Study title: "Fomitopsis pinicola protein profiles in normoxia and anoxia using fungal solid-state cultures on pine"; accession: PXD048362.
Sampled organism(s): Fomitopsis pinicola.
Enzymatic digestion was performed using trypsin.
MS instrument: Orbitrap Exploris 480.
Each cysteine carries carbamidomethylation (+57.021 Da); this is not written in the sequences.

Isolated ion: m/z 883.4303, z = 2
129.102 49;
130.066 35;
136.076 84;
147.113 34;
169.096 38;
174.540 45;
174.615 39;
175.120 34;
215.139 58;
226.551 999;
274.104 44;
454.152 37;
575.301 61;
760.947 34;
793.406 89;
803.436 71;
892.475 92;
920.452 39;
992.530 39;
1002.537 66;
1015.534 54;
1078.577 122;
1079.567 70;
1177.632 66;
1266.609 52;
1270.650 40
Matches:
#1 TGDEWVSVVAFPAMTR: 90%
PTMs: none; Mass error: -2.5 ppm; Protein: Cytochrome P450 (FOMPIDRAFT_1116288, S8EJC1); Observed mass: 1764.846 Da
Fragment matches:
175.120  y1
575.301  y5
793.406  y7
892.475  y8
1078.577  y10
274.104  b3